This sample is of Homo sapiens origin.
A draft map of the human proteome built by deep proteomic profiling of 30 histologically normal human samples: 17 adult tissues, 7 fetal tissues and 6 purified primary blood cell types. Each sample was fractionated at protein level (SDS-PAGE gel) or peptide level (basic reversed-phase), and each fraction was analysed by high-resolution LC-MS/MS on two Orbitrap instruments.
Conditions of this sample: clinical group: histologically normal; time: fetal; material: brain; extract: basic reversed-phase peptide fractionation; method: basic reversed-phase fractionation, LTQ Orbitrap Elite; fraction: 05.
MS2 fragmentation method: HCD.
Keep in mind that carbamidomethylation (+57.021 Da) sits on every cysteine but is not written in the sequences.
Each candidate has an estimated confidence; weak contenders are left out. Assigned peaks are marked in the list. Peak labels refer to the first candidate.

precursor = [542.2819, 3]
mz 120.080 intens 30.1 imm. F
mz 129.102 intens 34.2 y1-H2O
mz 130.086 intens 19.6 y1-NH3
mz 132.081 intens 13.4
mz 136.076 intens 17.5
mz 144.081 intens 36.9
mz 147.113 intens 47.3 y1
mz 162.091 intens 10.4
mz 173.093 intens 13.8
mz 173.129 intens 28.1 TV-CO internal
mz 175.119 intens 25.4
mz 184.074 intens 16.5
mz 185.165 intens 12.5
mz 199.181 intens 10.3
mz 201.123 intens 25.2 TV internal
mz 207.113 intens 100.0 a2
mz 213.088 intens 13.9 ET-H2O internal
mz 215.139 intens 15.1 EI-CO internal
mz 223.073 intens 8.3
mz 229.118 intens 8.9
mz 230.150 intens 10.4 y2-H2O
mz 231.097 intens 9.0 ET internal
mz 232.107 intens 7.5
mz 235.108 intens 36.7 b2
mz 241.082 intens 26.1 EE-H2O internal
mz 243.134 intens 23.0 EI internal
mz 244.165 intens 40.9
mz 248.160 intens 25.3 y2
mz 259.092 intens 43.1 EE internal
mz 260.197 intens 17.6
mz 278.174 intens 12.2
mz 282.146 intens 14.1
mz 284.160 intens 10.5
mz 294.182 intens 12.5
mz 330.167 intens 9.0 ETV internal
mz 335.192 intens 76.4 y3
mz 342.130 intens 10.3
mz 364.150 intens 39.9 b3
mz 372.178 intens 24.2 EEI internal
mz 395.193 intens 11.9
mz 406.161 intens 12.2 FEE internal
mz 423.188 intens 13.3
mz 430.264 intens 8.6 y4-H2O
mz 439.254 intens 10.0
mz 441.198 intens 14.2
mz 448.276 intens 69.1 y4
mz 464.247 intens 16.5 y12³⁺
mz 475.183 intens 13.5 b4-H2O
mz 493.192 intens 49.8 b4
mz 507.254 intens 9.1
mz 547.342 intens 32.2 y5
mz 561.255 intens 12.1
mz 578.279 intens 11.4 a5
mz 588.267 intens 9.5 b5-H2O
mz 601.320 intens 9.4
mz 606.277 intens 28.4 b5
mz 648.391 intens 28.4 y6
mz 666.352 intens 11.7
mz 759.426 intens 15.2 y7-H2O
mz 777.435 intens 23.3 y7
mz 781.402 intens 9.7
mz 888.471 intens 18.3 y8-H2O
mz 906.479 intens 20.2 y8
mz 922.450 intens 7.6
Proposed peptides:
1. SFEEILEETVISTK [0.99]
Molecular formula: C72H117N15O27; Monoisotopic mass: 1623.8243 Da; Error: -0.3 ppm; Backbone bonds with an ion: 12 of 13; Neutral mass: 1623.824 Da